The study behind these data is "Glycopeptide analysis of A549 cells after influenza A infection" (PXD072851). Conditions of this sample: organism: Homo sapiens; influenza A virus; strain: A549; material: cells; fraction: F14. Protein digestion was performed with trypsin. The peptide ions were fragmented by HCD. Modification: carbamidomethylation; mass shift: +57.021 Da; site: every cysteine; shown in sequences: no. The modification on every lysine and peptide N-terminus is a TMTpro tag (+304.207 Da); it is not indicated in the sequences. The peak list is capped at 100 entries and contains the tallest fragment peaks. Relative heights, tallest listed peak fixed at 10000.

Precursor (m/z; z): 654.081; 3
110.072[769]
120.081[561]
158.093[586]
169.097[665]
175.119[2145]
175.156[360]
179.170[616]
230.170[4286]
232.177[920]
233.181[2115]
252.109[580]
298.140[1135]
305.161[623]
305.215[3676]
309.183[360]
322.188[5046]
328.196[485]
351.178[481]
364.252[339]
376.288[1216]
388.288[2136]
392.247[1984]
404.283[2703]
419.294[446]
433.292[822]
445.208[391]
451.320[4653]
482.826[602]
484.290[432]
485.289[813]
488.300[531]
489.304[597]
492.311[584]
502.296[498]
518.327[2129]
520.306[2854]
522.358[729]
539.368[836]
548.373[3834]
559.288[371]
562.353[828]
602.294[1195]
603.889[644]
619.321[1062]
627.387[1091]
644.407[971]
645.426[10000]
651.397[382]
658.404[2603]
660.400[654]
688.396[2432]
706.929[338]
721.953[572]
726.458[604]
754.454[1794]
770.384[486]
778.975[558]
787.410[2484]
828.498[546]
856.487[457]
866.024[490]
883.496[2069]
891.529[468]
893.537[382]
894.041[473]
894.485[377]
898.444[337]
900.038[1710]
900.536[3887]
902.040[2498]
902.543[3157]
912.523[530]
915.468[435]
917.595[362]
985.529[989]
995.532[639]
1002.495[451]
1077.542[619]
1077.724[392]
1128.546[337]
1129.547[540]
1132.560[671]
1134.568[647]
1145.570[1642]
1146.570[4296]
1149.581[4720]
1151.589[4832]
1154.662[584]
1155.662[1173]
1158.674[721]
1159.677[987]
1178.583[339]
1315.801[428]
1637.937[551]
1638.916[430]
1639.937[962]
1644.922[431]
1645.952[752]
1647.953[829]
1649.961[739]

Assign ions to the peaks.
451.320: y1 +K
548.373: y2 +P
645.426: y3 +P
1077.724: y4 +K
539.368: y4^2+
603.889: y5^2+ +E
721.953: y7^2+ +HV
778.975: y8^2+ +N
404.283: b1 +V
518.327: b2 +N
328.196: b3^2+ +H
754.454: b4 +V
883.496: b5 +E
1315.801: b6 +K
658.404: b6^2+
706.929: b7^2+ +P
376.288: a1
627.387: a3
726.458: a4
351.178: internal-NHV
110.072: immonium H
305.215: whole tag

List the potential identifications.
VNHVEKPPK [confident, 99%]
Likely also present: SQPAPAEFR/2 at m/z 653.86, with y1 175.119, y2 322.188, b2 520.306, y5 619.321, b4 688.396, y7 787.410, b6 856.487, y8 915.468, b7 985.529